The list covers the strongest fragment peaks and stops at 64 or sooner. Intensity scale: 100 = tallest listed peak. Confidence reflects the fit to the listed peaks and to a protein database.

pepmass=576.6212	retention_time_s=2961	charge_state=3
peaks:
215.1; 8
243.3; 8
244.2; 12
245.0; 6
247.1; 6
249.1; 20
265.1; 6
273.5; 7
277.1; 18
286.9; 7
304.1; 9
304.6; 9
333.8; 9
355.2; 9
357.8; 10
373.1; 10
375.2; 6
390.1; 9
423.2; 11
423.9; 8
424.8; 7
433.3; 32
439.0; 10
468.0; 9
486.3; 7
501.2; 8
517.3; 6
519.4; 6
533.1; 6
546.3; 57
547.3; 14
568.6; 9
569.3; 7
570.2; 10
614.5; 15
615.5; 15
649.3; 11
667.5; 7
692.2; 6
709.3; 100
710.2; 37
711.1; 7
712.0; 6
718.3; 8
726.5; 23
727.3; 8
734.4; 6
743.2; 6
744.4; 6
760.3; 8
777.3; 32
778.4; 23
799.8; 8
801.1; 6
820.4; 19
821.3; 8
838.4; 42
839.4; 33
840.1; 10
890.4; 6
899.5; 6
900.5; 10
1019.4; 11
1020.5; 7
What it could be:
#1 YLKEDQLEYLEER | 99%
Modified residues: none | Formula: C77H118N18O27 | Monoisotopic mass: 1726.8414 Da | Error: +0.2 ppm | Matched intensity: 52% | Bonds covered: 7 of 12 | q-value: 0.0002 | Measured neutral mass: 1726.842 Da | Peptide ends: one end was not made by the enzyme | Stretches of unproven order: Y1-L2, K3-D5, Q6-L7, E12-R13
Peaks accounted for:
ion	m/z
y5	709.3
y4	546.3
y6	838.4
y5 13C	710.2
b6 or b12^2	777.3
y3	433.3
y11^2	726.5
a2	249.1
b2	277.1
y4 13C	547.3
b8	1019.4
b5	649.3
y2	304.1
y5^2	355.2
b6-NH3	760.3
b8 13C	1020.5
y5-NH3	692.2
b7	890.4
b4-NH3	517.3

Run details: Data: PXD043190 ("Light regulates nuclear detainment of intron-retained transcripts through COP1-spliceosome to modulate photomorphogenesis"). Species: Arabidopsis thaliana. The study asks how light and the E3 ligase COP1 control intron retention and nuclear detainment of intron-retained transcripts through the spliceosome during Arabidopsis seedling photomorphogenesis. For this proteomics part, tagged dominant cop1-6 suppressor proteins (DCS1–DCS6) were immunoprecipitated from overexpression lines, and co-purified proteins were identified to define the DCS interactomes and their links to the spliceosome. Protease for the digest: trypsin. Data were collected with HCD fragmentation on Orbitrap Fusion. The fragment scans are low resolution (about ±0.5 m/z).